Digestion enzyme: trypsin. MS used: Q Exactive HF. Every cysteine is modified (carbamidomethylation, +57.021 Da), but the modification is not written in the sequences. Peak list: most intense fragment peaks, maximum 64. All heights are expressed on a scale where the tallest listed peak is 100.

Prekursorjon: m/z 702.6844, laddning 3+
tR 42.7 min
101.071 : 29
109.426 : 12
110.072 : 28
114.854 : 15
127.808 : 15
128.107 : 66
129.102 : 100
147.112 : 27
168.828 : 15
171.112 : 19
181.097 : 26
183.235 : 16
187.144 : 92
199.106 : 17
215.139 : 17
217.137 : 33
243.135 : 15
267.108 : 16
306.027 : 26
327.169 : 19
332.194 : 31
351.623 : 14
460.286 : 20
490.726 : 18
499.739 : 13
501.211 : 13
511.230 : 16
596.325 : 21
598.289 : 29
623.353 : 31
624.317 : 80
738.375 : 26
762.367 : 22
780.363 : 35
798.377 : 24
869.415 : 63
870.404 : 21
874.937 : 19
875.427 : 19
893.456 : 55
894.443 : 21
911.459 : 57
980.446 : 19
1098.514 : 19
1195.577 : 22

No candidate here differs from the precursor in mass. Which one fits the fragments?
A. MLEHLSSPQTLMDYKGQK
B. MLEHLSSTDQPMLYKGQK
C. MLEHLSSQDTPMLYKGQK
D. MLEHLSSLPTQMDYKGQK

Best fit: D
Compare the matched b and y ions: 9 for A, 7 for B, 7 for C and 13 for D.

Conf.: 99%
Matched peaks: [(101.071, "immonium Q"), (110.072, "immonium H"), (129.102, "y1-H2O"), (147.112, "y1"), (171.112, "int PT-CO"), (181.097, "int PT-H2O"), (199.106, "int PT"), (217.137, "a2"), (267.108, "int EH"), (332.194, "y3"), (460.286, "y4"), (490.726, "y8-NH3++"), (511.230, "b4"), (598.289, "y10++"), (623.353, "y5"), (624.317, "b5"), (738.375, "y6"), (780.363, "b7-H2O"), (798.377, "b7"), (869.415, "y7"), (893.456, "b8-H2O"), (911.459, "b8"), (980.446, "y8-NH3"), (1098.514, "y9"), (1195.577, "y10")]